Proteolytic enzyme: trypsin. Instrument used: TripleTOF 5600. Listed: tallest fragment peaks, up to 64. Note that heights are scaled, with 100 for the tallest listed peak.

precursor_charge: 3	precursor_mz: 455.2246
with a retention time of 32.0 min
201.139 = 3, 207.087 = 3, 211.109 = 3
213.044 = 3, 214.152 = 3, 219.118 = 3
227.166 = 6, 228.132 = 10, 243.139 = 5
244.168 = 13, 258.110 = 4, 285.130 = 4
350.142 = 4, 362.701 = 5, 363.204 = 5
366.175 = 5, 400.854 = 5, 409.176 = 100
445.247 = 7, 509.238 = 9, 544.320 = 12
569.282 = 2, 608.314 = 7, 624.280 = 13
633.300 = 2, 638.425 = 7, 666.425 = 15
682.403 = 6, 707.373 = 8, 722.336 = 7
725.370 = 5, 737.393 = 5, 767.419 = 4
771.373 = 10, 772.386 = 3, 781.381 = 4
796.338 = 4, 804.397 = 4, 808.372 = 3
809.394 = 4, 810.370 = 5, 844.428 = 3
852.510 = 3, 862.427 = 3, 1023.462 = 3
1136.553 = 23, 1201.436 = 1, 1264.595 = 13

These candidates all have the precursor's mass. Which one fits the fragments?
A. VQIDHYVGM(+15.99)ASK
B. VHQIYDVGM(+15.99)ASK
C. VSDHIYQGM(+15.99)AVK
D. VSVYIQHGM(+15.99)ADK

Select A (VQIDHYVGM(+15.99)ASK). Matched b and y ions: 7 for A, 3 for B, 1 for C and 1 for D.

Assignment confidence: very high
Interpreted peaks: 509.238 -> y5+, 608.314 -> y6+ +V, 771.373 -> y7+ +Y, 1023.462 -> y9+ +DH, 1136.553 -> y10+ +I, 1264.595 -> y11+ +Q, 228.132 -> b2+ +VQ, 707.373 -> y7-CH4SO+, 624.280 -> y11-NH3++, 211.109 -> b2-NH3+